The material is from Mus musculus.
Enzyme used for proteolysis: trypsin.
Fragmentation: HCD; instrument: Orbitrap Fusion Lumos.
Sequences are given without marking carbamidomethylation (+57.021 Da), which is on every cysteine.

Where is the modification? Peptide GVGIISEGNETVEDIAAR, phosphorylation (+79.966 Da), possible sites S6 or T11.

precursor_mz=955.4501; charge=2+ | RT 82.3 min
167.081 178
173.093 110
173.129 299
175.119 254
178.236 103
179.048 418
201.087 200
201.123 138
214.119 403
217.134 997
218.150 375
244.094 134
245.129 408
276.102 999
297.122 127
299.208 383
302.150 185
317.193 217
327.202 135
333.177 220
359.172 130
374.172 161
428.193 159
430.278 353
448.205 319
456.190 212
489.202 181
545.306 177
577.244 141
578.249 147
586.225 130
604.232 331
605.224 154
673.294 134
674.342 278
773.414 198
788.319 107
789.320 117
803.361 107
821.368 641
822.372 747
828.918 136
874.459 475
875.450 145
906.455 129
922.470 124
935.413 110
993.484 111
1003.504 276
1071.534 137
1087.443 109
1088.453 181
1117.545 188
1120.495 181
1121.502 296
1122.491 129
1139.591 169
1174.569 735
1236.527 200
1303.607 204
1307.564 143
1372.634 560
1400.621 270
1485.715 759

The residue carrying it is S6: GVGIIS[+79.9663]EGNETVEDIAAR. On the basis of y8 at 874.459, y9 at 1003.504 and y11 at 1174.569, the site that fits is S6, not T11.

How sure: 99%
Peak annotations:
* 175.119 = y1 +R
* 317.193 = y3 +AA
* 430.278 = y4 +I
* 545.306 = y5 +D
* 674.342 = y6 +E
* 773.414 = y7 +V
* 874.459 = y8 +T
* 1003.504 = y9 +E
* 1117.545 = y10 +N
* 1174.569 = y11 +G
* 1303.607 = y12 +E
* 214.119 = b3 +GVG
* 327.202 = b4 +I
* 1372.634 = y13-H3PO4
* 1485.715 = y14-H3PO4
* 299.208 = a4
* 906.455 = precursor-H3PO4²⁺